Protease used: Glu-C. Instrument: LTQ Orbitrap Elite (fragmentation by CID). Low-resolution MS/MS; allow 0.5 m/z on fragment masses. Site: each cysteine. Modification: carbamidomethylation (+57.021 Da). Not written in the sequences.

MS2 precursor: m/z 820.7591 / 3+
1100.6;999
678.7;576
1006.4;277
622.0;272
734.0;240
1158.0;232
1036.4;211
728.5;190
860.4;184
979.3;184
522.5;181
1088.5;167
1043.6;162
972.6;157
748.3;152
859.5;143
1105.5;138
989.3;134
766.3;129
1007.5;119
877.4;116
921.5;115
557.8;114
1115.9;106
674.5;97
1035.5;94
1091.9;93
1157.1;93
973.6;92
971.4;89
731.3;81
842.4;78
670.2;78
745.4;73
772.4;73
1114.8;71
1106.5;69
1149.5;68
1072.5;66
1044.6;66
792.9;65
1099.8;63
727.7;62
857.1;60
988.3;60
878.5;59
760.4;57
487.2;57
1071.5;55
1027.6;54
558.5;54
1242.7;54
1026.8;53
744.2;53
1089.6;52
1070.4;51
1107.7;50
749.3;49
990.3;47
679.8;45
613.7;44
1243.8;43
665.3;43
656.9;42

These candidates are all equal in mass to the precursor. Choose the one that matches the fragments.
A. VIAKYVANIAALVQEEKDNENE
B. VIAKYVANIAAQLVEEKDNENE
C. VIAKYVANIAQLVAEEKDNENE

(B)

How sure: 0.99
Assignments:
| m/z | ion |
|---|---|
| 522.5 | b10^2+ |
| 557.8 | b11^2+ |
| 622.0 | b12^2+ |
| 674.5 | b6 |
| 678.7 | b13^2+ |
| 731.3 | y6-17 |
| 734.0 | b20^3+ |
| 745.4 | b7 |
| 748.3 | y6 |
| 749.3 | y6 M+1 |
| 857.1 | b16^2+ |
| 859.5 | b8 |
| 860.4 | y7-17 |
| 877.4 | y7 |
| 878.5 | y7 M+1 |
| 921.5 | b17^2+ |
| 972.6 | b9 |
| 973.6 | b9 M+1 |
| 988.3 | y8-18 |
| 989.3 | y8-17 |
| 990.3 | y8-17 M+1 |
| 1006.4 | y8 |
| 1007.5 | y8 M+1 |
| 1035.5 | b19^2+ |
| 1043.6 | b10 |
| 1044.6 | b10 M+1 |
| 1100.6 | b20^2+ |
| 1105.5 | y9 |
| 1106.5 | y9 M+1 |
| 1114.8 | b11 |
| 1157.1 | b21^2+ |
| 1242.7 | b12 |
| 1243.8 | b12 M+1 |